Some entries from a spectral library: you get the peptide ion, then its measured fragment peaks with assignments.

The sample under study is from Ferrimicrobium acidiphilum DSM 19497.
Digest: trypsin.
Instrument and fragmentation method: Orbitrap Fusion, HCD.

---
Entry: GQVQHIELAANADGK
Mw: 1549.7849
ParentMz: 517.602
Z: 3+
masses: [141.066,152.034,169.061,186.088,204.135,228.135,243.135,249.098,251.151,285.157,318.186,319.162,323.664,362.183,365.194,374.195,380.198,388.192,390.200,396.704,430.737,439.249,444.734,453.247,466.254,478.279,487.218,491.228,492.593,492.928,504.243,533.248,550.275,569.798,575.280,589.311,607.322,624.822,625.320,633.828,646.318,663.359,665.844,669.336,674.357,674.855,675.350,683.362,718.355,720.403,738.878,759.401,775.377,791.443,792.404,831.438,863.448,870.436,888.446,905.486,959.495,976.521,1001.527,1138.586]
heights: [9,10,40,79,33,7,5,8,8,8,5,16,5,5,25,5,7,7,18,7,9,6,7,6,5,10,7,6,6,6,52,6,11,62,94,6,16,29,44,12,100,10,7,5,5,6,7,91,9,10,19,51,16,6,46,5,6,8,62,19,6,10,32,17]
ann: [null,null,"b2-NH3","b2","y2","internal QV","internal IE",null,"internal HI","b3",null,"y3","y7^2+",null,"internal VQH",null,null,"b7-NH3^2+","y4","b7^2+",null,null,"b8-NH3^2+","b8^2+",null,"internal VQHI","y5-NH3",null,null,null,"y5","b5-NH3","b5","y11^2+","y6",null,null,"y12-H2O^2+","y12-NH3^2+","y12^2+","y7","b6",null,null,"y13-H2O^2+","y13-NH3^2+","y13-NH3^2+ isotope","y13^2+",null,null,"y14-NH3^2+","y8","b7-NH3",null,"b7",null,null,"y9-H2O","y9","b8","b9-NH3","b9","y10","y11"]
Posterior probability: 99%

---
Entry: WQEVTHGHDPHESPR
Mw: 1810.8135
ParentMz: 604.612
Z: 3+
masses: [159.092,170.060,183.160,219.976,235.120,271.225,313.157,315.146,359.204,361.684,433.405,444.194,488.245,516.742,536.920,537.237,584.771,593.262,598.940,619.550,635.289,684.820,685.331,722.362,740.343,740.843,749.348,804.371,804.866,813.376,838.403,887.362,1035.709,1073.449,1090.472]
heights: [22,10,6,7,7,8,16,17,9,100,7,8,17,7,10,10,8,19,51,7,19,13,16,41,9,11,59,9,21,19,10,8,8,28,43]
ann: ["imm W",null,null,null,"internal PH",null,"y5^2+","b2","y3","y6^2+",null,"b3","y4",null,null,null,"y10^2+",null,"parent-NH3^3+",null,"y11^2+","y12^2+",null,"y6","y13-H2O^2+","y13-NH3^2+","y13^2+","y14-H2O^2+","y14-NH3^2+","y14^2+",null,null,null,"b9-NH3","b9"]
Posterior probability: 99%

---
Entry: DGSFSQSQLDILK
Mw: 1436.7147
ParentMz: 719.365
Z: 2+
masses: [127.447,129.064,134.549,147.112,147.297,163.171,173.404,214.081,260.087,260.196,267.535,278.136,342.560,361.149,459.796,488.314,702.872,729.445,816.482,927.517,944.540,997.518,999.531,1000.019,1000.529,1031.570,1036.498,1178.637]
heights: [8,10,9,10,9,9,57,12,26,18,12,12,11,12,10,12,30,29,71,16,30,51,47,32,49,100,15,24]
ann: [null,null,null,"y1",null,null,null,null,"b3","y2",null,null,null,null,null,null,null,"y6","y7","y8-NH3","y8",null,null,null,null,"y9",null,"y10"]
Posterior probability: 99%

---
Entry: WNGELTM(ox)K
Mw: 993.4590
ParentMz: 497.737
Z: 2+
masses: [110.072,129.102,130.065,132.080,136.077,147.113,159.092,163.001,170.060,174.137,187.086,201.103,204.113,214.098,230.150,256.109,275.327,284.103,294.148,296.106,301.128,362.708,376.706,395.197,410.192,425.147,439.708,440.207,442.174,444.283,448.716,453.139,457.228,470.171,471.702,480.214,480.713,489.224,508.282,556.388,621.319,630.349,637.325,653.345,671.349,672.361,694.346,720.391,727.362,744.389,759.105,770.415,773.362,791.366,808.390]
heights: [4,12,21,12,7,17,100,5,47,6,16,6,9,18,8,7,7,53,17,6,19,10,11,32,6,23,7,8,11,7,15,14,13,10,9,13,35,57,35,7,31,36,11,12,11,7,94,22,8,35,6,14,13,22,82]
ann: [null,"y1-H2O",null,null,null,"y1","imm W",null,null,null,null,null,null,null,"y2-CH4SO",null,null,"b2-NH3","y2",null,"b2",null,null,"y3",null,null,null,null,null,"y4-CH4SO",null,null,null,"b4-NH3",null,null,null,"parent-NH3^2+","y4",null,null,"y6-CH4SO","y5",null,null,null,"y6",null,null,"y7-CH4SO",null,null,null,"y7-NH3","y7"]
Posterior probability: 99%